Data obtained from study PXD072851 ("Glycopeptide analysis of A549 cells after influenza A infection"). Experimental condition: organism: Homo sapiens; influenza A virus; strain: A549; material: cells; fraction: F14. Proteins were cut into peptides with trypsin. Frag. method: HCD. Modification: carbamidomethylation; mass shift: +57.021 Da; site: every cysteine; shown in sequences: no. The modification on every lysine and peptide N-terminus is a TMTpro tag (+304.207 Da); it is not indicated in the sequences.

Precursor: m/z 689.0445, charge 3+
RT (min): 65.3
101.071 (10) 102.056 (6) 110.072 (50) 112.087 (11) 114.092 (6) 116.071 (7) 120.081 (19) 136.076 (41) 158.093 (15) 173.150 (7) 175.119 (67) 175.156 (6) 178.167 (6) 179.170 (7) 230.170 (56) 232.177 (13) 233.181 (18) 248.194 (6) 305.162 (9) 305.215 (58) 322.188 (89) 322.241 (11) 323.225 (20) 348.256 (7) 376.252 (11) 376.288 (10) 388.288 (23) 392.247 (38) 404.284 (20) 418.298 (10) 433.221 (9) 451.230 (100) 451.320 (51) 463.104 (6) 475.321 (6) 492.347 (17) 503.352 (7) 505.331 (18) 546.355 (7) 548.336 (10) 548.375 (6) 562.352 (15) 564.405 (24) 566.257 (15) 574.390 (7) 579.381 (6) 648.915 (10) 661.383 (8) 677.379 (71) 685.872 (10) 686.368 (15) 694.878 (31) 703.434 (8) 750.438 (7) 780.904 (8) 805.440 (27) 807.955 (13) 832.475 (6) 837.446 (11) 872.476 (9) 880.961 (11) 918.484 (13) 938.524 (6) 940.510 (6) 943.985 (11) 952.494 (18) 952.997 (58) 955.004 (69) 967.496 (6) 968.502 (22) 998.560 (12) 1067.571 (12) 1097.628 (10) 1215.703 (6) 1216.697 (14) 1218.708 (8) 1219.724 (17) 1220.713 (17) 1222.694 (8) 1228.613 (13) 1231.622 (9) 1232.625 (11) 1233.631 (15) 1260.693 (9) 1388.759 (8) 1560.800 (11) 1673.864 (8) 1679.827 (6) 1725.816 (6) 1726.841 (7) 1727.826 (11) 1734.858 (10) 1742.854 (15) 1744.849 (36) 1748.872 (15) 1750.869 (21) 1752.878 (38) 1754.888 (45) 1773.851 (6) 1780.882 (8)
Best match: SLGDQYVKDEFR
Confidence: 99%
Modifications: only the fixed ones
Theoretical neutral mass: 2064.1137 Da
Mass error: -1.0 ppm
Cleavages seen: 11 of 11
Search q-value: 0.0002
Species: Homo sapiens
Neutral mass: 2064.112 Da
Ions assigned: 451.230: y3, 322.188: y2, 677.379: b4, 175.119: y1, 305.215: tag ion, 136.076: immonium Y, 392.247: b1, 694.878: y8 2+, 805.440: b5, 968.502: b6, 120.081: immonium F, 505.331: b2, 562.352: b3, 686.368: y8-NH3 2+, 566.257: y4, 158.093: y1-NH3, 807.955: b9 2+, 1067.571: b7, 998.560: y5, 1560.800: y10, 112.087: immonium R-NH3, 837.446: y11 2+, 1097.628: y6, 685.872: y8-H2O 2+, 101.071: immonium Q, 305.162: y2-NH3, 433.221: y3-H2O, 872.476: b10 2+, 1260.693: y7, 780.904: y10 2+, 1388.759: y8, 750.438: b8 2+, 102.056: immonium E, 940.510: a6